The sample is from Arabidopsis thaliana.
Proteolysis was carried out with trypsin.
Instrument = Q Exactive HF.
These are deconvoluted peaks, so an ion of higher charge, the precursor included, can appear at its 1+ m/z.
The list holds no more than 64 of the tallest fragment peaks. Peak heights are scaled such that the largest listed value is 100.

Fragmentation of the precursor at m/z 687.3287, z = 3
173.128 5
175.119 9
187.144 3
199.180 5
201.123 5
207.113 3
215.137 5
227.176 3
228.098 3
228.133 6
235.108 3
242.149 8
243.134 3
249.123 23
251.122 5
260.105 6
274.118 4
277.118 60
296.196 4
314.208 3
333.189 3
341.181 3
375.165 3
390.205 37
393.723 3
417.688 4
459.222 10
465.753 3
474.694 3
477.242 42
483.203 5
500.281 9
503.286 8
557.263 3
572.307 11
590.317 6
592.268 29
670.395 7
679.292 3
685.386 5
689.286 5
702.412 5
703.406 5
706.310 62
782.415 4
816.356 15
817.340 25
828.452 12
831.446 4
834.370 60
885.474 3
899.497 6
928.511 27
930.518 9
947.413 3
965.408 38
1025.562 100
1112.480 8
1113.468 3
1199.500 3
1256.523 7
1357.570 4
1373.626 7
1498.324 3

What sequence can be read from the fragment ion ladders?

Precursor m/z 687.3287, charge 3+, neutral mass 2058.964 Da.

y series read C-terminus first; origin at water plus a proton (19.018):
y1 175.119: +156.101 = R
y3 333.189: +158.070 = possibly A + S, or G + T (order not shown)
y5 477.242: +144.053 = possibly G + S (order not shown)
y6 592.268: +115.026 = D
y7 706.310: +114.042 = N
y8 834.370: +128.060 = Q
y9 965.408: +131.038 = M
y10 1112.480: +147.072 = F
y11 1199.500: +87.020 = S
y12 1256.523: +57.023 = G
y13 1357.570: +101.047 = T
From the end of the y ladder to the whole peptide (MH+): 702.40 = a stretch that the mass alone does not identify

b ladder, starting at 1.007 for a proton, read from the N-terminus:
b2 277.118: +276.111 = possibly E + F (order not shown)
b3 390.205: +113.087 = L/I
b4 503.286: +113.081 = L/I
b5 590.317: +87.031 = S
b6 703.406: +113.089 = L/I

What the steps support is <276.111>LLSLTGSFMQND<144.053><158.070>R; they leave the rest open. L is written for L/I.

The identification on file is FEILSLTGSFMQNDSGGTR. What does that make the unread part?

276.111: FE, 276.111 by calculation
144.053: SG, 144.053 by calculation
158.070: GT, 158.069 by calculation
The peptide's calculated mass is 2058.968 Da.

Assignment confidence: 99%
Annotation:
173.128,internal LS-CO
175.119,y1+
187.144,internal LT-CO
199.180,internal IL-CO
201.123,internal LS
207.113,internal SF-CO
215.137,internal LT
227.176,internal IL
235.108,internal SF
243.134,internal EI
249.123,a2+
260.105,internal MQ
277.118,b2+
296.196,internal ILS-H2O
314.208,internal ILS
333.189,y3+
390.205,b3+
417.688,y8++
474.694,y9-NH3++
477.242,y5+
503.286,b4+
572.307,b5-H2O+
590.317,b5+
592.268,y6+
679.292,y13++
685.386,b6-H2O+
689.286,y7-NH3+
703.406,b6+
706.310,y7+
816.356,y8-H2O+
817.340,y8-NH3+
834.370,y8+
965.408,y9+
1112.480,y10+
1199.500,y11+
1256.523,y12+
1357.570,y13+